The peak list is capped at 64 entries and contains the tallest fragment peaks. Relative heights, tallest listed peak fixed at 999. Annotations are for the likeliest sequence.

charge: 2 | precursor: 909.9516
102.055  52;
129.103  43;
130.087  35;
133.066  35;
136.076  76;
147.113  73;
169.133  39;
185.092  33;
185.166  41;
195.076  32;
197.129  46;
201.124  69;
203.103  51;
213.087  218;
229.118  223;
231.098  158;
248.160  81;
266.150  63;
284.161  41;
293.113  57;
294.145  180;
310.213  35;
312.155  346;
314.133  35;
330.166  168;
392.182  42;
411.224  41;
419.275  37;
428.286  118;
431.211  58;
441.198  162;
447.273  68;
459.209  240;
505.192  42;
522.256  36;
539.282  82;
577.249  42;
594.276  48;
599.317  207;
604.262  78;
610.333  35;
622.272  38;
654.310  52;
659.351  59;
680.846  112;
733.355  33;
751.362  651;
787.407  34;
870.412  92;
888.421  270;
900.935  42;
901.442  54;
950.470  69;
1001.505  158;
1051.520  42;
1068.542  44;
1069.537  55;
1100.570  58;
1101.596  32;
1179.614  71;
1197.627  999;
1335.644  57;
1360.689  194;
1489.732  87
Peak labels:
mz,ion
102.055,a1
129.103,y1-H2O
130.087,y1-NH3
136.076,immonium Y
147.113,y1
169.133,int. PV-CO
197.129,int. PV
201.124,int. TV
203.103,a2
213.087,b2-H2O
229.118,int. VE
231.098,b2
248.160,y2
293.113,int. EY
310.213,int. PVL
312.155,b3-H2O
330.166,b3
392.182,int. VEY
411.224,y3
431.211,a4
441.198,b4-H2O
447.273,int. PVLH
459.209,b4
522.256,y4-NH3
539.282,y4
594.276,a5
599.317,y10^2
604.262,b5-H2O
622.272,b5
654.310,y5
659.351,int. PVLHPD
680.846,y11^2
733.355,y6-H2O
751.362,y6
870.412,y7-H2O
888.421,y7
900.935,parent-H2O^2
901.442,parent-NH3^2
1001.505,y8
1068.542,b9
1069.537,b9 13C
1100.570,y9
1179.614,y10-H2O
1197.627,y10
1360.689,y11
1489.732,y12
Best match: ETVEYPVLHPDQYTK 0.99
Chemical formula: C83H123N19O27 | Calculated mass: 1817.8836 Da | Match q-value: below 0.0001 | Neutral mass: 1817.889 Da

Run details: Protease: trypsin. These are HCD spectra.